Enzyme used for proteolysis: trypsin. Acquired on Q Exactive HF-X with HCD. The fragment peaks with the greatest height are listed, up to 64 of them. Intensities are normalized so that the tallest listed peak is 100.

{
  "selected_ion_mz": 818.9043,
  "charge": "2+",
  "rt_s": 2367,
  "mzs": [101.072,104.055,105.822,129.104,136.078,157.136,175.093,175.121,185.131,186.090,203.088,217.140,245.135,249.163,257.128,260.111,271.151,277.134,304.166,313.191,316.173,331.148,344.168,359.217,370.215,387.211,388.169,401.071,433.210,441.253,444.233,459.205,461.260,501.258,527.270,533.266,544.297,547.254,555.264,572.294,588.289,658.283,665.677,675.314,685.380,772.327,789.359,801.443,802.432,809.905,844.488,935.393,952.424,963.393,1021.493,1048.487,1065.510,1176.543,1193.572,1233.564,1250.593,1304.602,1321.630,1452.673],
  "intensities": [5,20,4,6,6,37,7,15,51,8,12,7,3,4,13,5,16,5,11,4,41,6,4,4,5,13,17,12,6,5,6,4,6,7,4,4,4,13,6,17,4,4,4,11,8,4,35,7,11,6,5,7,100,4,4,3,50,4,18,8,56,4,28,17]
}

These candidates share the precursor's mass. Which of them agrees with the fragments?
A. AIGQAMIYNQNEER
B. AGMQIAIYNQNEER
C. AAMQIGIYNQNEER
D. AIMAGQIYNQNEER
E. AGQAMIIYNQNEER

Answer: D
Matched b and y fragment ions: 14 for A, 13 for B, 10 for C, 18 for D and 12 for E.

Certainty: 99%
Fragment annotation:
  175.12 y(1)
  304.17 y(2)
  433.21 y(3)
  547.25 y(4)
  675.31 y(5)
  789.36 y(6)
  952.42 y(7)
  1065.51 y(8)
  1193.57 y(9)
  1250.59 y(10)
  1321.63 y(11)
  1452.67 y(12)
  185.13 b(2)
  316.17 b(3)
  387.21 b(4)
  444.23 b(5)
  572.29 b(6)
  685.38 b(7)
  658.28 y(5)-NH3
  772.33 y(6)-NH3
  935.39 y(7)-NH3
  1048.49 y(8)-NH3
  1176.54 y(9)-NH3
  588.29 y(9)-H2O^2
  1233.56 y(10)-NH3
  1304.60 y(11)-NH3
  555.26 b(6)-NH3
  157.14 a(2)
  359.22 a(4)
  544.30 a(6)
  175.09 internal-MA-CO
  186.09 internal-GQ
  203.09 internal-MA
  217.14 internal-IM-CO
  245.14 internal-IM
  257.13 internal-AGQ
  260.11 internal-MAG
  370.22 internal-AGQI
  388.17 internal-MAGQ
  101.07 immonium Q
  104.06 immonium M
  136.08 immonium Y